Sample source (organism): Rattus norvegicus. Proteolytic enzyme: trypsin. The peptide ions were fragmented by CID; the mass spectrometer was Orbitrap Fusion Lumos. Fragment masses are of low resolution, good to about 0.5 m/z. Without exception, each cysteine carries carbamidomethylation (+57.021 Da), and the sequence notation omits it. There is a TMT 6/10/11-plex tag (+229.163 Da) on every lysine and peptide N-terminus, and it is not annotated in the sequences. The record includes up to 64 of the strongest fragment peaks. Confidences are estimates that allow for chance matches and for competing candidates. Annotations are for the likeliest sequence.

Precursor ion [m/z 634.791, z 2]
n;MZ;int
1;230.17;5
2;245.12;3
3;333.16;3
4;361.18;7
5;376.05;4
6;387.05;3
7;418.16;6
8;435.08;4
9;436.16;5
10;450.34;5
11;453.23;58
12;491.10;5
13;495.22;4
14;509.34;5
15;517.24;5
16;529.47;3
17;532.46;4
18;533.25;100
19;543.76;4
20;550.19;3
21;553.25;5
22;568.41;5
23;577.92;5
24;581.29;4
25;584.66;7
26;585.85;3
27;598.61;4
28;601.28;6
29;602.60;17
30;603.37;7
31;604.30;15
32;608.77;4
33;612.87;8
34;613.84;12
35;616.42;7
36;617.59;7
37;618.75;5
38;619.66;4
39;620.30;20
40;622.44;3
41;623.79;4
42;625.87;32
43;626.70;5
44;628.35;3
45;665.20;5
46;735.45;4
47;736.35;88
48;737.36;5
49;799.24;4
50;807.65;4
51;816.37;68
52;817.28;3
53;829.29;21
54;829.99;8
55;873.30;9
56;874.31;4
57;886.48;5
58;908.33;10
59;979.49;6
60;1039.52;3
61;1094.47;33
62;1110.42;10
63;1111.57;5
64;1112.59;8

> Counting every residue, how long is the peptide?
Residues: 9.

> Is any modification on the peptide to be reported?
The answer is no.

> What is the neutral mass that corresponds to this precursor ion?
With 1.00728 as the proton mass, (m/z − 1.00728) × 2 = 1267.567 Da.

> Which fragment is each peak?
b1: 361.18
b2: 418.16
y3-NH3: 436.16
y3: 453.23
b3: 533.25
y4-H2O: 550.19
b4: 604.30
precursor-H2O++: 625.87
y5: 665.20
y6: 736.35
y6 isotope: 737.36
b6: 816.37
b6 isotope: 817.28
y8: 908.33
b7: 979.49
b8: 1094.47

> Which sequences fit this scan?
MGDAPDYDR
Confidence in the match: firm, 99%

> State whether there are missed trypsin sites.
No.